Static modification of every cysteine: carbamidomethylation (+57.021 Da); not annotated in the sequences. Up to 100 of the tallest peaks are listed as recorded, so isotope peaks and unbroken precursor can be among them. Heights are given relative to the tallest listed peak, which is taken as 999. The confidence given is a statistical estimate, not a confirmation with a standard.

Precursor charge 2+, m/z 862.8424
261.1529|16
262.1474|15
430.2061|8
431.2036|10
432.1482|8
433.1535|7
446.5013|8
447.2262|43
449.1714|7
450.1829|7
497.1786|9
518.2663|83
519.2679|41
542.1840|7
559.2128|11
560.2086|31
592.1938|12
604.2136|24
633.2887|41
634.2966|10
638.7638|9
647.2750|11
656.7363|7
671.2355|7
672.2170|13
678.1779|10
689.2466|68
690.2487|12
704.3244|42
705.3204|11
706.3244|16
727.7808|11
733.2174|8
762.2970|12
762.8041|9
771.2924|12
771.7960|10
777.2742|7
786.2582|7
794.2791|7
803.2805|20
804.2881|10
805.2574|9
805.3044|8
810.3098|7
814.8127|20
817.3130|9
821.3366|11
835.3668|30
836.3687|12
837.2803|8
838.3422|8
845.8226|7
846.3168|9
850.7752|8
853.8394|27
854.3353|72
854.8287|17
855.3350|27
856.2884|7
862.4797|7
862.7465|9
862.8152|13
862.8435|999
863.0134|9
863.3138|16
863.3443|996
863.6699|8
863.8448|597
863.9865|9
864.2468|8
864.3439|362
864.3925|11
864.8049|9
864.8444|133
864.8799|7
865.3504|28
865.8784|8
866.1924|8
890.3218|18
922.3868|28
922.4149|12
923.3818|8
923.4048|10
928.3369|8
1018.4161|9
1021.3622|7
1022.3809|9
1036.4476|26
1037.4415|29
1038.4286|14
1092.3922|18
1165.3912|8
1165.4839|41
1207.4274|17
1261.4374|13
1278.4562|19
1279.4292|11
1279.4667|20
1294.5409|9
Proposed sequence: PSSCQENSMADAWNK, 99%
Mods: only the fixed ones | Chemical formula: C69H105N21O27S2 | Mass error: -13.2 ppm | Matched intensity: 83% | Bond coverage: 10 of 14 | Neutral mass: 1723.670 Da | Order not fixed by the main ion series: P1-C4, N14-K15
Annotation: 261.1529 -> y2 +NK, 447.2262 -> y3 +W, 518.2663 -> y4 +A, 633.2887 -> y5 +D, 704.3244 -> y6 +A, 835.3668 -> y7 +M, 922.4149 -> y8 +S, 1036.4476 -> y9 +N, 1165.4839 -> y10 +E, 647.2750 -> y11 2+ +Q, 432.1482 -> b4, 560.2086 -> b5 +Q, 689.2466 -> b6 +E, 803.2805 -> b7 +N, 890.3218 -> b8 +S, 1021.3622 -> b9 +M, 1092.3922 -> b10 +A, 1207.4274 -> b11 +D, 1278.4562 -> b12 +A, 430.2061 -> y3-NH3, 1018.4161 -> y9-H2O, 638.7638 -> y11-NH3 2+, 762.2970 -> y13-NH3 2+, 805.3044 -> y14-H2O 2+, 671.2355 -> b6-H2O, 672.2170 -> b6-NH3, 786.2582 -> b7-NH3, 1261.4374 -> b12-NH3, 853.8394 -> prec-H2O 2+, 854.3353 -> prec-NH3 2+, 862.8435 -> prec 2+, 519.2679 -> y4 isotope, 634.2966 -> y5 isotope, 690.2487 -> b6 isotope, 762.8041 -> y13-NH3 2+ isotope, 804.2881 -> b7 isotope, 836.3687 -> y7 isotope, 863.3443 -> prec 2+ isotope, 863.8448 -> prec 2+ 2nd isotope, 864.3439 -> prec 2+ 3rd isotope, 1279.4667 -> b12 isotope

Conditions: Recorded for this sample: organism: Macaca fascicularis; material: sperm. Proteolysis: trypsin. Measurements were performed with timsTOF Pro as the instrument.